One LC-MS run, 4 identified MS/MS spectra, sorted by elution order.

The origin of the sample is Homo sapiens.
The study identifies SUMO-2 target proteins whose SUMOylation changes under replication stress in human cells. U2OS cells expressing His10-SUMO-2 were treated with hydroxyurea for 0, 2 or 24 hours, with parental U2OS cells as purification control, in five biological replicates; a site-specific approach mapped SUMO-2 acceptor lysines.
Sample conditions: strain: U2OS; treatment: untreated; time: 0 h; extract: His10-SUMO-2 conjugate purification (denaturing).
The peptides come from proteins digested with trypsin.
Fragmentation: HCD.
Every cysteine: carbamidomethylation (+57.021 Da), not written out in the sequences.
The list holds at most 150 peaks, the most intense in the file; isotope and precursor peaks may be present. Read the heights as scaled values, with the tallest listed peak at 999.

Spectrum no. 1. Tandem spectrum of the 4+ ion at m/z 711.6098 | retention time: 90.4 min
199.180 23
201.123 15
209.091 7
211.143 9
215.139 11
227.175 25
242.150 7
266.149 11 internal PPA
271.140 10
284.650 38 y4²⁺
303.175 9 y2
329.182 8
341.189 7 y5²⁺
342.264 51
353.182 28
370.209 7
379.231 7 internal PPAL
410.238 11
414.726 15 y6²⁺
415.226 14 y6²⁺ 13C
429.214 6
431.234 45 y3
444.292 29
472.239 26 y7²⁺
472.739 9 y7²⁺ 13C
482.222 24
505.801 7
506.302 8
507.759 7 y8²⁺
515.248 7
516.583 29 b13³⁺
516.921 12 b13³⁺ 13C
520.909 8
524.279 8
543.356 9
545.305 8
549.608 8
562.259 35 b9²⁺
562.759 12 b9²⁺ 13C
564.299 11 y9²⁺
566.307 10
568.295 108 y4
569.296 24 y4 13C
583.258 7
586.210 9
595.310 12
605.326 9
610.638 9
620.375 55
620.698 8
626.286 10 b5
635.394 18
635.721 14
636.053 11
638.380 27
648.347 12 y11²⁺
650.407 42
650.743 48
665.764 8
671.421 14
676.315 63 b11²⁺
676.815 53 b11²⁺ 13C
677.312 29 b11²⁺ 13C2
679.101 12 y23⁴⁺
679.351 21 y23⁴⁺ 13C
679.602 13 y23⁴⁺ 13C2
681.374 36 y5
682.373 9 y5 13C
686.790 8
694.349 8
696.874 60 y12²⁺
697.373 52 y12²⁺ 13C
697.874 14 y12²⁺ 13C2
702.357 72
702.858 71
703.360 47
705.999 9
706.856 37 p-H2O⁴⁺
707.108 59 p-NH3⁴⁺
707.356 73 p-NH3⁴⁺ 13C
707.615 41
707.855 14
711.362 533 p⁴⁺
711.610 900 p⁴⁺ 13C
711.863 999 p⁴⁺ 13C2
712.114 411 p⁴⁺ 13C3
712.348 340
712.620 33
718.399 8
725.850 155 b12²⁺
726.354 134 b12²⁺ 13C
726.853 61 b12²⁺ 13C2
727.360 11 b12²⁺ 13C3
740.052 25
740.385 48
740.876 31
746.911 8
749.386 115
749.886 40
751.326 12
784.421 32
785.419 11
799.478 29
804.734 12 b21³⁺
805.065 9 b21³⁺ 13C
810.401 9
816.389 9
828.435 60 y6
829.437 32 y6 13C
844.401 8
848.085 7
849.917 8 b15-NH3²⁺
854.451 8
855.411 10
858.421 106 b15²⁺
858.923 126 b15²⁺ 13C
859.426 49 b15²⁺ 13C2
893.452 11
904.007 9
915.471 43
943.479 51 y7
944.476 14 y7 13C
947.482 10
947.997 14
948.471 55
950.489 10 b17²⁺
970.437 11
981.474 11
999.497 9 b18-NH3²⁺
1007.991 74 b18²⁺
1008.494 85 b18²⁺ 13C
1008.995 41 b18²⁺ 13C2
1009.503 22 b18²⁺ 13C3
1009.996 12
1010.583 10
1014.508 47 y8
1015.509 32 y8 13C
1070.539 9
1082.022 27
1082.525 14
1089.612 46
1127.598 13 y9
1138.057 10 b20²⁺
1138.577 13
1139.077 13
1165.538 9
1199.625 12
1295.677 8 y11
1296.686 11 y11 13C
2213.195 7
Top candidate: ERPQDRPEDLDVPPALADFIHQQR at M+1, 0.90

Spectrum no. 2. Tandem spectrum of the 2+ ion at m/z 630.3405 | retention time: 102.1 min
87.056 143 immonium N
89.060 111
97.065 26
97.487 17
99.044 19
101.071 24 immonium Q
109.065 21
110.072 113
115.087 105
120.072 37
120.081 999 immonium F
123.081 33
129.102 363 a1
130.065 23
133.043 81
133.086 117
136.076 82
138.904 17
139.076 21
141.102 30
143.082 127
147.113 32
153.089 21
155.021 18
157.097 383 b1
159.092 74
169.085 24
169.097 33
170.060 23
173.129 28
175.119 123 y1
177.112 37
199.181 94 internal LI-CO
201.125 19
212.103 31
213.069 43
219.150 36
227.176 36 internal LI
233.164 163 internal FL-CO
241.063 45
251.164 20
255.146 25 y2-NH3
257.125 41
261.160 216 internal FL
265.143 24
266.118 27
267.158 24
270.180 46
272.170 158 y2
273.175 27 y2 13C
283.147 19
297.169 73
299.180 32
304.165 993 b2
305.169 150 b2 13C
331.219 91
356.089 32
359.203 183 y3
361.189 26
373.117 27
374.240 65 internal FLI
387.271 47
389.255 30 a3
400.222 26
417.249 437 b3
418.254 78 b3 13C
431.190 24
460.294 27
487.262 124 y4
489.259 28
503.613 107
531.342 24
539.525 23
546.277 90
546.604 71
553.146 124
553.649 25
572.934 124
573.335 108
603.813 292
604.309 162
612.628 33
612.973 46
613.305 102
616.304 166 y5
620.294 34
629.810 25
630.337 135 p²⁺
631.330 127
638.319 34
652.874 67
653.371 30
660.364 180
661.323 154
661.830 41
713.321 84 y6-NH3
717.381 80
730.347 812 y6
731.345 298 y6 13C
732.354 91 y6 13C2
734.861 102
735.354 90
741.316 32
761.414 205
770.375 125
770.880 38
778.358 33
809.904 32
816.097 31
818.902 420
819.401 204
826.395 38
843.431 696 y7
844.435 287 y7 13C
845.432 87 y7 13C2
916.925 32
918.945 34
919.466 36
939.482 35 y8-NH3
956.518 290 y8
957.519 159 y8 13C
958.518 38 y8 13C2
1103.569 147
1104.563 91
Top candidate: (+43.01)-LFLINEQSPR, 0.99

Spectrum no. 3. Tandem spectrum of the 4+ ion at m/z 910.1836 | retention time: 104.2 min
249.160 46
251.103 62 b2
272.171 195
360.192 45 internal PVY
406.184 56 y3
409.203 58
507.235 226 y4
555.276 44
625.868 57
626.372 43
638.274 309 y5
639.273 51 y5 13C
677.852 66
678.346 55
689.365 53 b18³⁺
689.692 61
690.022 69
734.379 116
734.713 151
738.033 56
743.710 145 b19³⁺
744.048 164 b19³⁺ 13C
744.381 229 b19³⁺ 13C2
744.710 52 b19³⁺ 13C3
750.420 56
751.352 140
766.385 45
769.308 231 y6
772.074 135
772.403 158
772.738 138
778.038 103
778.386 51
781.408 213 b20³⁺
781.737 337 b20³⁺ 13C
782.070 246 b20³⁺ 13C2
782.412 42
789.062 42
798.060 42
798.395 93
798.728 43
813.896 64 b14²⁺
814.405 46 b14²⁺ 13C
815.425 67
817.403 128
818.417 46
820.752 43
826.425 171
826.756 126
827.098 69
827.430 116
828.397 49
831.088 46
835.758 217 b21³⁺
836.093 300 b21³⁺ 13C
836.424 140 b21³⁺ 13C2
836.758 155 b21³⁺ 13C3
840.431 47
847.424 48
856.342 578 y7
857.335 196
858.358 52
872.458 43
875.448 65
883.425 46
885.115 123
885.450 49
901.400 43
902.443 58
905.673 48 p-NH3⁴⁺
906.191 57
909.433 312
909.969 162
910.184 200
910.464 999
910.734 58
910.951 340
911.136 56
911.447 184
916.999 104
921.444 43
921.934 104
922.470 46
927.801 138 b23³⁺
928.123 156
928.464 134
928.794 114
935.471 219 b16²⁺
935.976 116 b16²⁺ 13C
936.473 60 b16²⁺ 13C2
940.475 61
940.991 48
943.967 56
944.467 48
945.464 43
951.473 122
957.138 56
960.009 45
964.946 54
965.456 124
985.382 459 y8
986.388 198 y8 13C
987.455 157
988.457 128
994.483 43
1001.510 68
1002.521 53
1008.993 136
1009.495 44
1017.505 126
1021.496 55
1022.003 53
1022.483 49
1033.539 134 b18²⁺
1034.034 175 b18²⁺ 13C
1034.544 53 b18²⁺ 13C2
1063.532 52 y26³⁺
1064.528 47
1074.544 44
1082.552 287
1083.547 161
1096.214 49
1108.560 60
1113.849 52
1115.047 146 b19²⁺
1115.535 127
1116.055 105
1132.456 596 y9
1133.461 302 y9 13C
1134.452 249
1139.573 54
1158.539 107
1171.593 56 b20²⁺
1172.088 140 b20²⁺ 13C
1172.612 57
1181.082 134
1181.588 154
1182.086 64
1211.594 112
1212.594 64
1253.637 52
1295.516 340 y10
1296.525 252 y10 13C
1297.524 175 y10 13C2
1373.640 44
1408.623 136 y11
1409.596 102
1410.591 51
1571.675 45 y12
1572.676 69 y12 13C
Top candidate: SYTPKPNPVIREEDKDPVYLYFESMMTCAR at M+1, 0.90

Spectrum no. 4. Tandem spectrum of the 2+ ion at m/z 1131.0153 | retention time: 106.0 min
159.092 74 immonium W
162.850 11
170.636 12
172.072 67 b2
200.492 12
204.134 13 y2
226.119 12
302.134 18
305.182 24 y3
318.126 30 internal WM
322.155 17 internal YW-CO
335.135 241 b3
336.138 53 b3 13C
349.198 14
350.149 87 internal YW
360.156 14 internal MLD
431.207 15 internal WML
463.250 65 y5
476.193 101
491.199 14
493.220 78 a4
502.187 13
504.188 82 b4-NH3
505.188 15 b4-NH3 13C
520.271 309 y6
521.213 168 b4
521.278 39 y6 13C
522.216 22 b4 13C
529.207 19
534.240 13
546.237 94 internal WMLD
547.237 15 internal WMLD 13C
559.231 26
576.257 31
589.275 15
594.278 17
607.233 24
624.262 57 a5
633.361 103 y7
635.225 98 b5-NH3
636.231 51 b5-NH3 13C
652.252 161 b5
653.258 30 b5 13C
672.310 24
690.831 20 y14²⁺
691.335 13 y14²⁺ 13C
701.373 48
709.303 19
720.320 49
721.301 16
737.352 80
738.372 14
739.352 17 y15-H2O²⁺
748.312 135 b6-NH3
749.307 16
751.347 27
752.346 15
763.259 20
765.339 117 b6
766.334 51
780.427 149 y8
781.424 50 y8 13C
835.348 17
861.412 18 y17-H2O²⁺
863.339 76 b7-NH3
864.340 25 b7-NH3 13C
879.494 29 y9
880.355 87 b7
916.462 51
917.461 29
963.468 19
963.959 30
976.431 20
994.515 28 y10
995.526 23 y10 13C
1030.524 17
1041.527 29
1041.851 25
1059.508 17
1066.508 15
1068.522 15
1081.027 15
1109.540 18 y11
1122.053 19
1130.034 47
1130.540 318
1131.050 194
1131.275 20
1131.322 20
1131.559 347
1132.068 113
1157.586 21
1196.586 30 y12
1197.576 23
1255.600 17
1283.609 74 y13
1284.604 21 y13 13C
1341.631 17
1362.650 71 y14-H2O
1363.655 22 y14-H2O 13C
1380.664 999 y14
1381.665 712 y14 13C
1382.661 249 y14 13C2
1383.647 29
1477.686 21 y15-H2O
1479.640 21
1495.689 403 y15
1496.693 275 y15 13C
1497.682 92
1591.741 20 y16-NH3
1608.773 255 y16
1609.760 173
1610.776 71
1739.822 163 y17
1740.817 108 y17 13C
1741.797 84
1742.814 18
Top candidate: GNYWMLDPSSDDVFIGGTTGK at M+1, 0.90